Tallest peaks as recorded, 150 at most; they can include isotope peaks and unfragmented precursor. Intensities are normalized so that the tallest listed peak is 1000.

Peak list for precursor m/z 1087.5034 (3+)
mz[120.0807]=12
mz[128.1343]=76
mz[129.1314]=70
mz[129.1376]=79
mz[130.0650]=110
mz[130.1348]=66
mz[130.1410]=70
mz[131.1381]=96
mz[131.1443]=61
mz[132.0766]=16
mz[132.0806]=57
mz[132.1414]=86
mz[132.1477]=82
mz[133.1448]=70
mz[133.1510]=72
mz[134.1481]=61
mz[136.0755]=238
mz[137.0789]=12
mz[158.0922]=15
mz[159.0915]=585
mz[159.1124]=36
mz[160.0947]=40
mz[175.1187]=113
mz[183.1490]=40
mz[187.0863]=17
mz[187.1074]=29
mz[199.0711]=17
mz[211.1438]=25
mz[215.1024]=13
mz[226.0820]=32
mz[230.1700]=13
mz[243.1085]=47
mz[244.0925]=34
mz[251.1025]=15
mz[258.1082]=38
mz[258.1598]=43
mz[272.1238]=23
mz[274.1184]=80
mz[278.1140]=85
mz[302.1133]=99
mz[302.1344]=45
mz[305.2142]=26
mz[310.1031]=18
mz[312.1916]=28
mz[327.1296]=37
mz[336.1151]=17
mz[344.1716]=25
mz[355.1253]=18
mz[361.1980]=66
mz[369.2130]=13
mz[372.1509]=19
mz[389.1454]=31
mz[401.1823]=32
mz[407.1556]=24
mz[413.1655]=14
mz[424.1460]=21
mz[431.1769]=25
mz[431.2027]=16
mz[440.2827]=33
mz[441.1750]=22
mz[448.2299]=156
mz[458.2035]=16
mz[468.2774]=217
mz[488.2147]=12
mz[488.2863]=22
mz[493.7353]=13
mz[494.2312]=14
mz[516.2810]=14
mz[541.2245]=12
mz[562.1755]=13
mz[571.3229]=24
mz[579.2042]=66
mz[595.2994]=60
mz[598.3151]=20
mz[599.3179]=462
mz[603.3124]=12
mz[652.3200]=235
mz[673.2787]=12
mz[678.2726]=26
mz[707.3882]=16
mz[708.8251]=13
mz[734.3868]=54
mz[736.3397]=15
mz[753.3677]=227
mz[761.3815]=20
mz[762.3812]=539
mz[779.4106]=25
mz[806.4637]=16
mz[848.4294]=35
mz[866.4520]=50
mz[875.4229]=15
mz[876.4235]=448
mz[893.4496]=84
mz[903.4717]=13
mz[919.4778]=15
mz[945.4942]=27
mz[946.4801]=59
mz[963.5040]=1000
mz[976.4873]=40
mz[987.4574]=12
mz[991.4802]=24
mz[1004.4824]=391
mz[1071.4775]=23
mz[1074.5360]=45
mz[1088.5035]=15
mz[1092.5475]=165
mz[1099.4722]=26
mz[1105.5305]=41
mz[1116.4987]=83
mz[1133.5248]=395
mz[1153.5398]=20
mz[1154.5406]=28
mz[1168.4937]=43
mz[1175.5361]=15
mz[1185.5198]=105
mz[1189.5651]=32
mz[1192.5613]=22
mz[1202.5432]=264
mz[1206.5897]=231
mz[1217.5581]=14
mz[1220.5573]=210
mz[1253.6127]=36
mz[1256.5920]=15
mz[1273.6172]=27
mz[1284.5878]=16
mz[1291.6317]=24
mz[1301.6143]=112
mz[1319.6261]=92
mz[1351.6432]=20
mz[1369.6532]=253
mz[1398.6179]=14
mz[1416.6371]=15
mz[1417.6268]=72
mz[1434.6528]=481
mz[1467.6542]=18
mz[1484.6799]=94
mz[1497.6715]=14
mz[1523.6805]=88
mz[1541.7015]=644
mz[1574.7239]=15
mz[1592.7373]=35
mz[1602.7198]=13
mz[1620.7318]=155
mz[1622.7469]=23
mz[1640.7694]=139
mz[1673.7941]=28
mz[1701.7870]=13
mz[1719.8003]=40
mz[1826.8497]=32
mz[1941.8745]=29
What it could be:
* [TMTpro]-YMYNQESVDWVGDYNEPLTGFSWR [confident, 99%]
Modified residues: a TMTpro tag on the N-terminus; Molecular formula: C143[13C]7H207N33[15N]2O45S; Theoretical neutral mass: 3259.4882 Da; Precursor mass error: +0.1 ppm; Intensity explained: 89%; Neutral mass: 3259.488 Da; Order not fixed by the main ion series: none
Peak assignments: y8 = 963.5040, y13 = 1541.7015, imm. W = 159.0915, b3 = 762.3812, b9 = 1434.6528, b2 = 599.3179, b4 = 876.4235, b6 = 1133.5248, b5 = 1004.4824, b7-H2O = 1202.5432, y11 = 1369.6532, imm. Y = 136.0755, y5 = 652.3200, y10 = 1206.5897, y6 = 753.3677, b1 = 468.2774, b7 = 1220.5573, y9 = 1092.5475, y3 = 448.2299, b10 = 1620.7318, y14 = 1640.7694, y1 = 175.1187, b8-H2O = 1301.6143, internal DW = 302.1133, reporter = 131.1381, y12 = 1484.6799, b8 = 1319.6261, y13-H2O = 1523.6805, reporter = 132.1414, internal YN = 278.1140, b6-NH3 = 1116.4987, reporter = 132.1477, internal SW = 274.1184, reporter = 129.1376, reporter = 128.1343, reporter = 133.1510, b9-NH3 = 1417.6268, reporter = 129.1314, reporter = 133.1448, reporter = 130.1410, reporter = 130.1348, y2 = 361.1980, reporter = 131.1443, reporter = 134.1481, y4 = 595.2994, y8-NH3 = 946.4801, a3 = 734.3868, y7 = 866.4520, internal NQ = 243.1085, internal SVD = 302.1344, y9-H2O = 1074.5360, a6 = 1105.5305, b11 = 1719.8003, a5 = 976.4873, imm. W+i = 160.0947, internal PL-CO = 183.1490, internal QE = 258.1082, internal SV-CO = 159.1124, a4 = 848.4294, a10 = 1592.7373, internal NE = 244.0925, a1 = 440.2827, internal NE-H2O = 226.0820, y15 = 1826.8497, internal VDW = 401.1823, y10-NH3 = 1189.5651, internal YNE-H2O = 389.1454, y16 = 1941.8745, internal SV = 187.1074, internal PLT = 312.1916, y8-H2O = 945.4942, whole tag = 305.2142, y2-NH3 = 344.1716, internal PL = 211.1438, internal ESVD = 431.1769, a2 = 571.3229, internal YNE = 407.1556, a8 = 1291.6317, y14-H2O = 1622.7469, internal VGD = 272.1238, a7 = 1192.5613, y11-H2O = 1351.6432, internal NQE = 372.1509, y12-NH3 = 1467.6542, internal DWVG = 458.2035, y3-NH3 = 431.2027, b9-H2O = 1416.6371, y6-NH3 = 736.3397, y1-NH3 = 158.0922, internal PLTGF = 516.2810, b10-H2O = 1602.7198, internal VD = 215.1024, internal PLTG = 369.2130, b11-H2O = 1701.7870, internal PLTGFS = 603.3124, internal SVDW = 488.2147, imm. Y+i = 137.0789, b5-NH3 = 987.4574, imm. F = 120.0807

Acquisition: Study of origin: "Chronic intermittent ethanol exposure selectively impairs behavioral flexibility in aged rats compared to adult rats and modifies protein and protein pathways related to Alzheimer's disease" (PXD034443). Organism: Rattus norvegicus. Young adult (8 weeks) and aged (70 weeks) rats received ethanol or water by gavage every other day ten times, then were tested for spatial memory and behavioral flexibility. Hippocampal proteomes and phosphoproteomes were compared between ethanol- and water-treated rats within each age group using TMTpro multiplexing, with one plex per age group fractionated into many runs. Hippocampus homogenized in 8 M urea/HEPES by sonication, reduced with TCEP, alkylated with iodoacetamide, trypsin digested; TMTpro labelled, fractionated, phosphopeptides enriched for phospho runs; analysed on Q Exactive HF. Sample details: material: hippocampus; time: aged (70 weeks old at start); tmt mix: ethanol gavage and water gavage rats; fraction: 24. Digestion: trypsin. The mass spectrometer was Q Exactive HF.